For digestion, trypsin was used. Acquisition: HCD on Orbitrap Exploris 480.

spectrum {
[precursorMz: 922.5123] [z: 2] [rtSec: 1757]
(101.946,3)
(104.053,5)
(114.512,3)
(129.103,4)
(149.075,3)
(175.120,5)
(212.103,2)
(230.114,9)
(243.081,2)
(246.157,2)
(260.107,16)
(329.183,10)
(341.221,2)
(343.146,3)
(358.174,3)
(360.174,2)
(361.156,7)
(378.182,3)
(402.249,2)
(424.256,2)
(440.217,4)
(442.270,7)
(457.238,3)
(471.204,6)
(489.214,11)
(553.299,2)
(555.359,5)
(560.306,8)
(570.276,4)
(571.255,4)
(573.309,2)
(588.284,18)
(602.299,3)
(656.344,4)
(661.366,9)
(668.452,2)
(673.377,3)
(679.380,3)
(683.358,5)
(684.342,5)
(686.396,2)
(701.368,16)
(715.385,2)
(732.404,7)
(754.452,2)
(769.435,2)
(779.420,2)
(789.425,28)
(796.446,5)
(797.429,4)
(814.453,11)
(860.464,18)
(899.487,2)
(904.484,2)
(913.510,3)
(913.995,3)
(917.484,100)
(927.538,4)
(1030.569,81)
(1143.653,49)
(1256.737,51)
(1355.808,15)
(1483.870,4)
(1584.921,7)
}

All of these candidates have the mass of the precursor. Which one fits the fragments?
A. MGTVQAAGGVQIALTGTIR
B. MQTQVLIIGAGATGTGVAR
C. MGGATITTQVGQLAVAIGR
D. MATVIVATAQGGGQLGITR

Choice B, MQTQVLIIGAGATGTGVAR. Ion types: b and y; matched: 3 for A, 21 for B, 1 for C and 2 for D.

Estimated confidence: 99%
Peak labels: 104.05 = imm. M, 175.12 = y(1)+, 212.10 = QT-H2O internal, 230.11 = QT internal, 243.08 = b(2)-NH3+, 246.16 = y(2)+, 260.11 = b(2)+, 329.18 = TQV internal, 341.22 = QVL internal, 343.15 = b(3)-H2O+, 358.17 = QTQ internal, 361.16 = b(3)+, 402.25 = y(4)+, 442.27 = TQVL internal, 471.20 = b(4)-H2O+, 489.21 = b(4)+, 570.28 = b(5)-H2O+, 571.26 = b(5)-NH3+, 588.28 = b(5)+, 661.37 = y(7)+, 673.38 = a(6)+, 683.36 = b(6)-H2O+, 684.34 = b(6)-NH3+, 701.37 = b(6)+, 732.40 = y(8)+, 789.43 = y(9)+, 796.45 = b(7)-H2O+, 797.43 = b(7)-NH3+, 814.45 = b(7)+, 860.46 = y(10)+, 913.51 = precursor-H2O++, 914.00 = precursor-NH3++, 917.48 = y(11)+, 927.54 = b(8)+, 1030.57 = y(12)+, 1143.65 = y(13)+, 1256.74 = y(14)+, 1355.81 = y(15)+, 1483.87 = y(16)+, 1584.92 = y(17)+